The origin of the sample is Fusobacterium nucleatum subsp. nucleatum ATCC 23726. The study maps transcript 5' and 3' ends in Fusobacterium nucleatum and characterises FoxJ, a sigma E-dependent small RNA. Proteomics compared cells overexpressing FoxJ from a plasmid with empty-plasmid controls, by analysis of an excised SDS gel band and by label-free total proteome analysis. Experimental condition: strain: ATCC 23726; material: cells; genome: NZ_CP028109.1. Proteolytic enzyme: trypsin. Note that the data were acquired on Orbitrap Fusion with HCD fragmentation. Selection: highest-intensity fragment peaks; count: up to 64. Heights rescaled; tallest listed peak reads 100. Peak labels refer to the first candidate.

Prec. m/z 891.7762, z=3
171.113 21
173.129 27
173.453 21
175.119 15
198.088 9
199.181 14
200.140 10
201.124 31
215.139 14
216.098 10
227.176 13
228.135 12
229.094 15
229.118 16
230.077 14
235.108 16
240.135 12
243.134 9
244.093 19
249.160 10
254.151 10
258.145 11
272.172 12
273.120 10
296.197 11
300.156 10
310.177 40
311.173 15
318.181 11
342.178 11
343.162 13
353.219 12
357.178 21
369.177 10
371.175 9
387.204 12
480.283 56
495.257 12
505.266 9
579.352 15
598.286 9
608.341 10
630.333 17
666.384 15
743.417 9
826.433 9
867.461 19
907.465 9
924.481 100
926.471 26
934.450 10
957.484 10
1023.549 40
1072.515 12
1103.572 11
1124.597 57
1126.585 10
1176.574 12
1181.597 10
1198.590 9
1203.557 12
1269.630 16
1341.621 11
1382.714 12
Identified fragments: {"y2 +YK": 310.177, "y4 +GI": 480.283, "y5 +V": 579.352, "y6 +S": 666.384, "y8 +SN": 867.461, "y9 +G": 924.481, "y10 +V": 1023.549, "y11 +T": 1124.597, "b2 +GI": 171.113, "b3 +F": 318.181, "b10": 934.450, "b4-H2O": 387.204, "int TVG-H2O": 240.135, "int TVG": 258.145, "int TGN": 273.120, "int AGNV": 342.178, "int NVE": 343.162}
Putative peptide: GIFSMGAGNVETTGNITVGSNSVGIYK [probable, 90%]
Molecular formula: C115H185N31O40S
Precursor error: -1.8 ppm
Bonds covered: 11 of 26
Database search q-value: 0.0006
From protein: Outer membrane autotransporter barrel domain protein (HMPREF0397_1639, D5REK4)
Species: Fusobacterium nucleatum
Order not fixed by the main ion series: G1-I2, S4-V10, E11-I16, S20-N21, G24-I25, Y26-K27